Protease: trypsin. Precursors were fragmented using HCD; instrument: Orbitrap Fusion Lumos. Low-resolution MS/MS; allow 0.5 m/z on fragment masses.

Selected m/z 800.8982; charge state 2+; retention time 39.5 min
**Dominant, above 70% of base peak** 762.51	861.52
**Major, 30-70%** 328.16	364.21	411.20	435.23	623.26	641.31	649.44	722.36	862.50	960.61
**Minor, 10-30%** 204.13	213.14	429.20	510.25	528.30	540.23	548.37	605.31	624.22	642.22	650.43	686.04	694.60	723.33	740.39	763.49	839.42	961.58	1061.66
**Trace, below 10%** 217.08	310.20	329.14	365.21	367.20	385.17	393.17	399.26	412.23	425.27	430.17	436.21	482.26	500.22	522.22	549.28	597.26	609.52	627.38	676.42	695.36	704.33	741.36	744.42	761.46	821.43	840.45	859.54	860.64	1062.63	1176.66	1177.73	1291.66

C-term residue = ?
Residue: lysine (K).

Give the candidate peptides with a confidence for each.
(pyro)-QTPDDTVVLTLAC(cam)GK 99%

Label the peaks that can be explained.
| m/z | ion |
|---|---|
| 204.13 | y2 |
| 213.14 | b2 |
| 310.20 | b3 |
| 364.21 | y3 |
| 365.21 | y3 13C |
| 425.27 | b4 |
| 435.23 | y4 |
| 436.21 | y4 13C |
| 522.22 | b5-H2O |
| 540.23 | b5 |
| 548.37 | y5 |
| 549.28 | y5 13C |
| 623.26 | b6-H2O |
| 641.31 | b6 |
| 642.22 | b6 13C |
| 649.44 | y6 |
| 650.43 | y6 13C |
| 686.04 | y13-H2O++ |
| 722.36 | b7-H2O |
| 740.39 | b7 |
| 741.36 | b7 13C |
| 744.42 | y7-H2O |
| 762.51 | y7 |
| 763.49 | y7 13C |
| 821.43 | b8-H2O |
| 839.42 | b8 |
| 840.45 | b8 13C |
| 861.52 | y8 |
| 862.50 | y8 13C |
| 960.61 | y9 |
| 961.58 | y9 13C |
| 1061.66 | y10 |
| 1062.63 | y10 13C |
| 1176.66 | y11 |
| 1177.73 | y11 13C |
| 1291.66 | y12 |

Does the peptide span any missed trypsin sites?
Missed cleavages: none.